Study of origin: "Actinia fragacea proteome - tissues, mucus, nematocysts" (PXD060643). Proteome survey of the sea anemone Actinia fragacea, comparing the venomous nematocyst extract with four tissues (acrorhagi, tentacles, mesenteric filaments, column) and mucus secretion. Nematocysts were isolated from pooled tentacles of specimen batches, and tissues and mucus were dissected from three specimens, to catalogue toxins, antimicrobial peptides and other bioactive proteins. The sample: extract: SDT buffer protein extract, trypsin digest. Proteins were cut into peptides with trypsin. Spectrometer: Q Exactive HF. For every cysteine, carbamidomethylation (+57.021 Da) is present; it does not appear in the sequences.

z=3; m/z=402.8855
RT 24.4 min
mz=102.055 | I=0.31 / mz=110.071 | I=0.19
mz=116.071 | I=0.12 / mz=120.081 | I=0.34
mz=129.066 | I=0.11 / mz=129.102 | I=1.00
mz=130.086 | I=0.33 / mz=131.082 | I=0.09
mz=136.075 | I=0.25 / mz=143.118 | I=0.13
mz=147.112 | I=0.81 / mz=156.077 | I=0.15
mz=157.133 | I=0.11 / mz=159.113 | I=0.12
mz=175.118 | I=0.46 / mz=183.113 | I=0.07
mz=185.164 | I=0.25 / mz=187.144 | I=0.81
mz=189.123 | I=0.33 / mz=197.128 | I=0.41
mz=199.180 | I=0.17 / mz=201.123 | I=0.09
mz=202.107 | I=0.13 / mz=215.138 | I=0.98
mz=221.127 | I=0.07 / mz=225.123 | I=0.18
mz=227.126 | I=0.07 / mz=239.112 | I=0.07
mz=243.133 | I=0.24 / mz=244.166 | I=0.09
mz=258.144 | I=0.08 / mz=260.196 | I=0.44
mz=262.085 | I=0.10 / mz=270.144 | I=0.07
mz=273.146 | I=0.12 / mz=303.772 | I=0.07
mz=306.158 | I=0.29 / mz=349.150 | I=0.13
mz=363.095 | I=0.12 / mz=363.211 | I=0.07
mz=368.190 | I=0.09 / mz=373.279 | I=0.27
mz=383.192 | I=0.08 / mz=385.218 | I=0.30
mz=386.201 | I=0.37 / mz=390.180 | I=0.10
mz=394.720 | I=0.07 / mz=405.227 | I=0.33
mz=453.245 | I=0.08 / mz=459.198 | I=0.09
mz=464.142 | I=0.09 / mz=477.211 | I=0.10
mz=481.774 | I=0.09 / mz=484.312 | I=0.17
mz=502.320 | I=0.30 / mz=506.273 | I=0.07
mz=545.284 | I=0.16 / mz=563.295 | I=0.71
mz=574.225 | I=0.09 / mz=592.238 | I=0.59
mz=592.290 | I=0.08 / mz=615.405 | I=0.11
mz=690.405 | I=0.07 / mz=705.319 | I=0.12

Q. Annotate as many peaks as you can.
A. {"y1 +K": 147.112, "y2 +I": 260.196, "y3 +I": 373.279, "y3^2": 187.144, "y4 +E": 502.320, "y5 +L": 615.405, "b3 +KTC": 390.180, "b4 +S": 477.211, "b4^2": 239.112, "b5 +D": 592.238, "b6 +L": 705.319, "y1-H2O": 129.102, "y1-NH3": 130.086, "y4-H2O": 484.312, "b4-H2O": 459.198, "b5-H2O": 574.225, "internal CSD": 363.095, "internal TCSD": 464.142, "imm(E)": 102.055}

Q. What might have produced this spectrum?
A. KTCSDLEIIK
Chance of being right: 99%